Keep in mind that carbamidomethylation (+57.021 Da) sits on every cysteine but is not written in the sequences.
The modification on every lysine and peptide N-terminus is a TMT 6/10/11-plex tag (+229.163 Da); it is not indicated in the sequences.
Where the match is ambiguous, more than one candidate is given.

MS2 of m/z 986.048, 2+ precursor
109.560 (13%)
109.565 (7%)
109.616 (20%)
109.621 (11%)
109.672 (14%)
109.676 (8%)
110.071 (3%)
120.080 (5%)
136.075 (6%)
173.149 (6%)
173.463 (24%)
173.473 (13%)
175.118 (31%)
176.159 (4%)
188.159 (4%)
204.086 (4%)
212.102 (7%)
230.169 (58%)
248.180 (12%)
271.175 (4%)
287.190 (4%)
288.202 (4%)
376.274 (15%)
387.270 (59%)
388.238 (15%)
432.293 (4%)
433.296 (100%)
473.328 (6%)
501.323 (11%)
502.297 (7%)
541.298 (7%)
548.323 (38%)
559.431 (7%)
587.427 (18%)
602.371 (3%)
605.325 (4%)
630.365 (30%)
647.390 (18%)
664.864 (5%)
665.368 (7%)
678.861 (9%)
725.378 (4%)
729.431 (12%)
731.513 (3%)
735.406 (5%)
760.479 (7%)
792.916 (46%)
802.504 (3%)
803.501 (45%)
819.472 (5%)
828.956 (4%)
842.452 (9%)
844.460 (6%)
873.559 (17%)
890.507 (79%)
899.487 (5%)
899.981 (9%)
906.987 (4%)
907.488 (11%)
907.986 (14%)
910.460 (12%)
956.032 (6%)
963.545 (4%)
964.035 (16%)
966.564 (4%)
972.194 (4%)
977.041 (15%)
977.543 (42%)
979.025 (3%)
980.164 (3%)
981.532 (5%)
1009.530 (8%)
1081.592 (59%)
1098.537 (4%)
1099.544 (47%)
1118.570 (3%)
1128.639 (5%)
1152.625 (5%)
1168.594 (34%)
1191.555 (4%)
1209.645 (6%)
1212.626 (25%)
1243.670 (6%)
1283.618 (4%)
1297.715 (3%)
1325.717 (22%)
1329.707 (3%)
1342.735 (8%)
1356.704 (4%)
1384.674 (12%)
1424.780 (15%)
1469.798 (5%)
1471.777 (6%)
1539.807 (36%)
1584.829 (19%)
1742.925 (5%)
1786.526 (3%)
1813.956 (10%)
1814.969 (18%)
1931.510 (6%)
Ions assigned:
mz,ion
120.080,immonium F
136.075,immonium Y
175.118,y(1)+
230.169,whole tag
271.175,y(2)-NH3+
288.202,y(2)+
387.270,y(3)+
502.297,y(4)+
559.431,a(1)+
587.427,b(1)+
605.325,b(7)++
678.861,b(8)++
735.406,b(9)++
792.916,b(10)++
803.501,b(3)+
819.472,y(7)+
842.452,b(11)++
890.507,y(8)+
966.564,b(4)+
977.041,prec-H2O++
977.543,prec-NH3++
1081.592,b(5)+
1152.625,b(6)+
1168.594,y(10)+
1209.645,b(7)+
1283.618,y(11)+
1356.704,b(8)+
1384.674,y(12)+
1469.798,b(9)+
1584.829,b(10)+
ID: KTDYDAGFLDVLR
Probability: 99%
PTMs: only the fixed ones | Molecular formula: C84[13C]8H145N19[15N]2O26 | Monoisotopic mass: 1970.0879 Da | Intensity explained: 43% | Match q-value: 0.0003 | Source protein: Glucosamine 6-phosphate N-acetyltransferase (CTHT_0011460, G0S0W3) | Position in protein: 31-43 | Protein's organism: Chaetomium thermophilum

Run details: Species: Thermochaetoides thermophila. The sample: strain: CGMCC 3.17990; material: mycelium; medium: CCM medium; time: 3 days growth; temperature: 30, 50 and 55 °C mixed in one TMT set; fraction: 7. The digesting enzyme was trypsin. Spectra from Q Exactive Plus, fragmentation method HCD.